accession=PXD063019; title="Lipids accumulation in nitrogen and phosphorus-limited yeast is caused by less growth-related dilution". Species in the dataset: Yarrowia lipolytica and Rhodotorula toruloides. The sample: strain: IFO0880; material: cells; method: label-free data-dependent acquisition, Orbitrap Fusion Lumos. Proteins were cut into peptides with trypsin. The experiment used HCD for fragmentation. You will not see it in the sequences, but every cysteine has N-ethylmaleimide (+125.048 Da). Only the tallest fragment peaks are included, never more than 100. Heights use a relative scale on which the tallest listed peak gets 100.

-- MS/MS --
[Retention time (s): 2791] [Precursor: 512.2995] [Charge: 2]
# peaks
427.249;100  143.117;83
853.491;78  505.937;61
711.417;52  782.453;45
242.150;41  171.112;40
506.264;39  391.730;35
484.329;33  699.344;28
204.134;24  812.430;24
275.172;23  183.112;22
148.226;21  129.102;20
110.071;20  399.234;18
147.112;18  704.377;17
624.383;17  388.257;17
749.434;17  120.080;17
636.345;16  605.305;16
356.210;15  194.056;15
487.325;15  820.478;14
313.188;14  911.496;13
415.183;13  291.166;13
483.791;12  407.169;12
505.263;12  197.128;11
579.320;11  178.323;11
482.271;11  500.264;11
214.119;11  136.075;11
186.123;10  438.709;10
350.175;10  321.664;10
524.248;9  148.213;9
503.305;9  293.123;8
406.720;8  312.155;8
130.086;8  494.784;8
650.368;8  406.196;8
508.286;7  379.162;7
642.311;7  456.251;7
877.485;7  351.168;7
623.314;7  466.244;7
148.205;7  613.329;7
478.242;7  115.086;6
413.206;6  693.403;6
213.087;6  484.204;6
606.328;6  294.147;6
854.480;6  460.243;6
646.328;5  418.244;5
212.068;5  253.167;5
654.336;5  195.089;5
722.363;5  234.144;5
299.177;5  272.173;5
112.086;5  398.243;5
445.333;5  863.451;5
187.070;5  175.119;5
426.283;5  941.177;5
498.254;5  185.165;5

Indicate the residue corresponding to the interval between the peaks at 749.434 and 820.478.
Observed 71.044, residue mass 71.037, matched to alanine (A).

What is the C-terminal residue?
Lysine, K.

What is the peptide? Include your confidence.
* GLAASHVLAGK 99%

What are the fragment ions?
  110.071 H immonium
  129.102 y1-H2O
  130.086 y1-NH3
  143.117 a2
  147.112 y1
  171.112 b2
  186.123 y2-H2O
  204.134 y2
  242.150 b3
  275.172 y3
  313.188 b4
  356.210 y7 2+
  388.257 y4
  391.730 y8 2+
  418.244 y9-H2O 2+
  427.249 y9 2+
  483.791 y10 2+
  487.325 y5
  624.383 y6
  636.345 b7
  693.403 y7-H2O
  711.417 y7
  749.434 b8
  782.453 y8
  820.478 b9
  853.491 y9
  877.485 b10